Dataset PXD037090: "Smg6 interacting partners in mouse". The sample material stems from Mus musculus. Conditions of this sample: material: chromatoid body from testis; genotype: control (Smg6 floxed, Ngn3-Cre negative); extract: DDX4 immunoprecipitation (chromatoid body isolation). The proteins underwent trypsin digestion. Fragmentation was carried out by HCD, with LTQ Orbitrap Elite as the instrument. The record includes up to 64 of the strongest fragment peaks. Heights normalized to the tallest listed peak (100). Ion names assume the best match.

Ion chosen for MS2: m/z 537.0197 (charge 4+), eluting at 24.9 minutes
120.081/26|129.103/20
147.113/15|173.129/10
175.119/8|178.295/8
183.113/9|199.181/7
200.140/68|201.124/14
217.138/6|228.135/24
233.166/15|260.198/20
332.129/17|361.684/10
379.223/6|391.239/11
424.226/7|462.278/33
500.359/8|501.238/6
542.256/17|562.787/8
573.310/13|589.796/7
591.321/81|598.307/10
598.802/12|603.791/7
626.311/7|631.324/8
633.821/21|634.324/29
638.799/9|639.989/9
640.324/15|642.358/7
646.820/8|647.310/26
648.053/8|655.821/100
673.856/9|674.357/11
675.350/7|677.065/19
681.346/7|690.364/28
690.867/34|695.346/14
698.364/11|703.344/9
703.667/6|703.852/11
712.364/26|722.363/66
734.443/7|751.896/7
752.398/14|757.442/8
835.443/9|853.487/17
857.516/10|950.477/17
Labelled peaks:
147.113 → y1
260.198 → y2
391.239 → y3
462.278 → y4
591.321 → y5
722.363 → y6
361.684 → y6++
835.443 → y7
950.477 → y8
639.989 → y17+++
228.135 → b2
626.311 → b5
562.787 → b10++
598.307 → b11++
655.821 → b12++
712.364 → b13++
129.103 → y1-H2O
573.310 → y5-H2O
589.796 → b11-NH3++
646.820 → b12-H2O++
647.310 → b12-NH3++
703.852 → b13-NH3++
200.140 → a2
332.129 → int MEA
120.081 → imm(F)
640.324 → y17+++ iso1
Sequence: NLFNHGKQNAADIMEAMLK
Conf.: almost certain
Competing matches: none close
Molecular formula: C92H149N27O28S2
Precursor error: -0.5 ppm
Matched intensity: 60%
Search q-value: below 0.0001
Observed mass: 2144.050 Da
Order not shown by the fragments: N1-L2, F3-H5, G6-A10